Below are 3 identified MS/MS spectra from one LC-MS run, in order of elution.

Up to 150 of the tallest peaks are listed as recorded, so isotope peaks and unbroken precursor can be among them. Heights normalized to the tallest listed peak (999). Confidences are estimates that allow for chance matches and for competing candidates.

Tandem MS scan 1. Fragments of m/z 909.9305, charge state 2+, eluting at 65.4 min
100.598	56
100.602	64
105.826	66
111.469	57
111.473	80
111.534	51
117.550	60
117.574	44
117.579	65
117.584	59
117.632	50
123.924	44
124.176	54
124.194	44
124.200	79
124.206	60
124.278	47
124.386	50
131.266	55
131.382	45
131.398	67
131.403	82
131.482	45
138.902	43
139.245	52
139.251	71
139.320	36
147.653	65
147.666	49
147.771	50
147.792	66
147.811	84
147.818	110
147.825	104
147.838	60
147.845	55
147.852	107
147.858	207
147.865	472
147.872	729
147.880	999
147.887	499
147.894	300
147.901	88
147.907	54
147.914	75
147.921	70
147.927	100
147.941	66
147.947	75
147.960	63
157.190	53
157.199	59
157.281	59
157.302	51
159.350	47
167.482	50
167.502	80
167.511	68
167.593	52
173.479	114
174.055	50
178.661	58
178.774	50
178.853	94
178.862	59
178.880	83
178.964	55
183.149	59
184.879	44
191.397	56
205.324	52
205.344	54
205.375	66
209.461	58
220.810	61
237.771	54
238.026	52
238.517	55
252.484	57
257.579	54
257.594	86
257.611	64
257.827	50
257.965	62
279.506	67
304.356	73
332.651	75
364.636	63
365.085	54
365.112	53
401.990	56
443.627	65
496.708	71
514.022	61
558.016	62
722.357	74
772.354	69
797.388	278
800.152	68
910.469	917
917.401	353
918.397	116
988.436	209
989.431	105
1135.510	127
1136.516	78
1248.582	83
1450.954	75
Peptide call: VNDELLFAPEGADSEGR, 90%
Formula: C77H119N21O30 | Error: +1.8 ppm | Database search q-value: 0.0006
Annotated peaks: 917.401 is y9, 988.436 is y10, 1135.510 is y11, 1248.582 is y12, 918.397 is y9+i, 989.431 is y10+i, 1136.516 is y11+i

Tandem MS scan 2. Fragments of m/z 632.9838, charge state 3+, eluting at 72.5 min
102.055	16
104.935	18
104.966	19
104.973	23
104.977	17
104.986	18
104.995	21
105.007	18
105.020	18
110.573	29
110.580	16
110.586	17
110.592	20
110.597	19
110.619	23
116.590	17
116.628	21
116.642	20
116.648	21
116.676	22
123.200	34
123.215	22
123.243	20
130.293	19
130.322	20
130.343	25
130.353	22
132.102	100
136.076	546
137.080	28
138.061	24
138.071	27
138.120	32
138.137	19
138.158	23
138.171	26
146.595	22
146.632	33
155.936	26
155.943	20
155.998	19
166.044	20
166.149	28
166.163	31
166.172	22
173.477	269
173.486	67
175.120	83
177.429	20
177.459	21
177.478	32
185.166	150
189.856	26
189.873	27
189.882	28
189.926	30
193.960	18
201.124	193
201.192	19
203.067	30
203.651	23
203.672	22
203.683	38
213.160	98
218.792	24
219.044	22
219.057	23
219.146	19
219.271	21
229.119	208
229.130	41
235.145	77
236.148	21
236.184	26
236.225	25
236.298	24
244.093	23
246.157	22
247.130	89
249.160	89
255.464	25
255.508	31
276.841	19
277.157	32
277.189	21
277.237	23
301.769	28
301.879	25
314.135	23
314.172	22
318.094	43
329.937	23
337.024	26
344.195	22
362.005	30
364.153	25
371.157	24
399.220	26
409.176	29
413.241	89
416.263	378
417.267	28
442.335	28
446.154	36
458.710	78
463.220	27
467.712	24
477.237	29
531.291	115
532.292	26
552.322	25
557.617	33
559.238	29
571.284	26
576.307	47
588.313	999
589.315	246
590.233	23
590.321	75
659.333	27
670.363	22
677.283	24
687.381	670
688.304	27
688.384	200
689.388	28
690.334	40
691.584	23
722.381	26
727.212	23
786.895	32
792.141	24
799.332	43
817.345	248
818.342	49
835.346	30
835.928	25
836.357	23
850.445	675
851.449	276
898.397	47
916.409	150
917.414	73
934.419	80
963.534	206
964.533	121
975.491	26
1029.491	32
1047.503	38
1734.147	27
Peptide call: VEMSETGTVLYVGDGIAR, 99%
Formula: C81H133N21O29S | Error: -0.2 ppm | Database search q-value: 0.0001
Annotated peaks: 175.120 is y1, 246.157 is y2, 416.263 is y4, 531.291 is y5, 588.313 is y6, 687.381 is y7, 344.195 is y7^2, 850.445 is y8, 963.534 is y9, 229.119 is b2, 677.283 is b6, 835.346 is b8, 934.419 is b9, 1047.503 is b10, 229.130 is y2-NH3, 571.284 is y6-NH3, 817.345 is b8-H2O, 916.409 is b9-H2O, 1029.491 is b10-H2O, 201.124 is a2, 185.166 is VL-CO internal, 213.160 is VL internal, 249.160 is LY-CO internal, 277.157 is LY internal, 102.055 is immonium E, 136.076 is immonium Y, 137.080 is immonium Y+i, 417.267 is y4+i, 532.292 is y5+i, 589.315 is y6+i, 590.321 is y6+2i, 688.384 is y7+i, 689.388 is y7+2i, 818.342 is b8-H2O+i, 851.449 is y8+i, 917.414 is b9-H2O+i, 964.533 is y9+i

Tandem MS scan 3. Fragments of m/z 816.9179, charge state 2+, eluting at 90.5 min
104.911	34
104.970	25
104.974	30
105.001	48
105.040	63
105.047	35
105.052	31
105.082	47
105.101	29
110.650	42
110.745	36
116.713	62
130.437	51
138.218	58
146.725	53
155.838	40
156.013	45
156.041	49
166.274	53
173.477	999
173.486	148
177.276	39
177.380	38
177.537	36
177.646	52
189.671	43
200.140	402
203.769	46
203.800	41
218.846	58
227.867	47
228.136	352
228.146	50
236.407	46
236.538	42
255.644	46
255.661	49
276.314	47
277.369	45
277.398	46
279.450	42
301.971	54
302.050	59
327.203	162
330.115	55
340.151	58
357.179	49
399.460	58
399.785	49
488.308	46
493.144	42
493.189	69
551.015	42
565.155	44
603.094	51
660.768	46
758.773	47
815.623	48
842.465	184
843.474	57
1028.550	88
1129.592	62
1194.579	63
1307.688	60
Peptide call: LNEFTWGPIEEVAK, 90%
Formula: C76H113N17O23 | Error: +1.1 ppm | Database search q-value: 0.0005
Annotated peaks: 842.465 is y8, 1028.550 is y9, 1129.592 is y10, 228.136 is b2, 357.179 is b3, 340.151 is b3-NH3, 200.140 is a2, 843.474 is y8+i

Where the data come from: Source organism: Nitratidesulfovibrio vulgaris str. Hildenborough. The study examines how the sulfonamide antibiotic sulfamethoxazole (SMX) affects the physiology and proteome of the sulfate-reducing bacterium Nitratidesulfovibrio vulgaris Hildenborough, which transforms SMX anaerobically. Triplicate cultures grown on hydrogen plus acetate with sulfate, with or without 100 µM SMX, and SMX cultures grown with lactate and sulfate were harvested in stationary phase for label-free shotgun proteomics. Experimental condition: strain: Hildenborough DSM 644; material: whole cell pellet; treatment: no sulfamethoxazole; dose: 0 µM; medium: hydrogen, acetate, sulfate; time: day 31, late stationary phase; extract: tryptic digest of crude extract. Proteins were digested with trypsin. The fragmentation method was HCD, and the measurements were made on Orbitrap Fusion.